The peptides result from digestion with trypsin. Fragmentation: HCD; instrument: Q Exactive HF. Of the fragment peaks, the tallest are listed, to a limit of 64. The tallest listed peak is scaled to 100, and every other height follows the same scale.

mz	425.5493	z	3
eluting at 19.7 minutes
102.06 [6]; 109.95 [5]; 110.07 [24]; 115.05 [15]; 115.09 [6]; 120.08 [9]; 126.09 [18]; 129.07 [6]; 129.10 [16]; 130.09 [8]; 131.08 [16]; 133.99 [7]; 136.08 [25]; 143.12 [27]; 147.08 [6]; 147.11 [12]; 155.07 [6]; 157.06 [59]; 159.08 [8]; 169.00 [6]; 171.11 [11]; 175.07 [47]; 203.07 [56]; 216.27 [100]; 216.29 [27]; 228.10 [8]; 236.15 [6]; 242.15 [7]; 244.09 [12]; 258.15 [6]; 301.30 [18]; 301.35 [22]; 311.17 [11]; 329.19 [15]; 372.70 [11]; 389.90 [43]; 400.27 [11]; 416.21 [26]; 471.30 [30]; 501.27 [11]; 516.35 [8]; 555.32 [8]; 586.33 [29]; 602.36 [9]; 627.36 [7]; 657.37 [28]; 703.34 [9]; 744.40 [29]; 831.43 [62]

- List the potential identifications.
  1. SDAGISSADAPRK (99%)

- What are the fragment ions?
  {"y8+": 831.43, "b2+": 203.07, "a2+": 175.07, "y4+": 471.30, "y5+": 586.33, "y7+": 744.40, "y6+": 657.37, "y8++": 416.21, "y1-H2O+": 129.10, "y6++": 329.19, "int(DAG)": 244.09, "y1+": 147.11, "y3+": 400.27, "y7++": 372.70, "y10++": 501.27, "y1-NH3+": 130.09, "int(AGI)": 242.15, "int(GIS)": 258.15, "y4++": 236.15}

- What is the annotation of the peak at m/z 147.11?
  The signal at m/z 147.11 corresponds to y1+, namely the last residue (K), charge 1+.